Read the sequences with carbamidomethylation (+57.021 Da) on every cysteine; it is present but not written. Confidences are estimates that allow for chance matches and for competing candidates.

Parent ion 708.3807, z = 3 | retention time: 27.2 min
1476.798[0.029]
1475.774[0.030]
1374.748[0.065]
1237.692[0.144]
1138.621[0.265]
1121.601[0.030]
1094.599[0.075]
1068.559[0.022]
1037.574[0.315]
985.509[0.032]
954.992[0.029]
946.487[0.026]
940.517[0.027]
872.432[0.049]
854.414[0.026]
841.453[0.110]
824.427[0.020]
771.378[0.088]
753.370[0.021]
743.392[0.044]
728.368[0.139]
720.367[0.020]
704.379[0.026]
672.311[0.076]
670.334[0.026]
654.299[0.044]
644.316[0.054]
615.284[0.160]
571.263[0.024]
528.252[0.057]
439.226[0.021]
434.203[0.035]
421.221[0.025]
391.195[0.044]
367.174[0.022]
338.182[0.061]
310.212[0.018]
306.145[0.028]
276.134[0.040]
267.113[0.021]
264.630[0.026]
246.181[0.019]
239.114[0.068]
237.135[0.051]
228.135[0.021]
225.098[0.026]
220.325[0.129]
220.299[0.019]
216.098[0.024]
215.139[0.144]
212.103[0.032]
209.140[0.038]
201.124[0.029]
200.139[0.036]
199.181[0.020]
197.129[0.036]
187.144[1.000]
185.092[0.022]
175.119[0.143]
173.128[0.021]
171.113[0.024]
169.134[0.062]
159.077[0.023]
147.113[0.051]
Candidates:
  TITGFQTHVTPVLLSHTDR 0.99
Mods: none | Molecular formula: C94H151N27O29 | Monoisotopic mass: 2122.1171 Da | Intensity explained: 74% | Bonds covered: 12 of 18 | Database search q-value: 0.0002 | Organism: Plasmodium falciparum
Fragment assignments:
1476.798[0.029] = n/a
1475.774[0.030] = n/a
1374.748[0.065] = y12
1237.692[0.144] = y11
1138.621[0.265] = y10
1121.601[0.030] = y10-NH3
1094.599[0.075] = n/a
1068.559[0.022] = n/a
1037.574[0.315] = y9
985.509[0.032] = b9
954.992[0.029] = y17²⁺
946.487[0.026] = y17-NH3²⁺
940.517[0.027] = y8
872.432[0.049] = n/a
854.414[0.026] = n/a
841.453[0.110] = y7
824.427[0.020] = y7-NH3
771.378[0.088] = n/a
753.370[0.021] = n/a
743.392[0.044] = n/a
728.368[0.139] = y6
720.367[0.020] = n/a
704.379[0.026] = n/a
672.311[0.076] = n/a
670.334[0.026] = n/a
654.299[0.044] = n/a
644.316[0.054] = n/a
615.284[0.160] = y5
571.263[0.024] = n/a
528.252[0.057] = y4
439.226[0.021] = int. THVT
434.203[0.035] = int. TGFQ
421.221[0.025] = n/a
391.195[0.044] = y3
367.174[0.022] = int. QTH
338.182[0.061] = int. THV
310.212[0.018] = int. PVL
306.145[0.028] = int. TGF
276.134[0.040] = int. FQ
267.113[0.021] = n/a
264.630[0.026] = y4²⁺
246.181[0.019] = n/a
239.114[0.068] = int. TH
237.135[0.051] = int. HV
228.135[0.021] = n/a
225.098[0.026] = int. SH
220.325[0.129] = n/a
220.299[0.019] = n/a
216.098[0.024] = n/a
215.139[0.144] = b2
212.103[0.032] = n/a
209.140[0.038] = int. HV-CO
201.124[0.029] = int. VT
200.139[0.036] = n/a
199.181[0.020] = n/a
197.129[0.036] = b2-H2O
187.144[1.000] = a2
185.092[0.022] = n/a
175.119[0.143] = y1
173.128[0.021] = int. VT-CO
171.113[0.024] = n/a
169.134[0.062] = n/a
159.077[0.023] = int. TG
147.113[0.051] = n/a

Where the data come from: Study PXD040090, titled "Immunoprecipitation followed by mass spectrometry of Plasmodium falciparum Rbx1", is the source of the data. The sample material stems from Plasmodium falciparum 3D7. Sample details: genotype: episomal PfRbx1-myc expression; treatment: Myc-Trap immunoprecipitation; extract: anti-Myc immunoprecipitate eluate. Protease used: trypsin. Peptides were fragmented with HCD and the spectra were recorded on Q Exactive HF.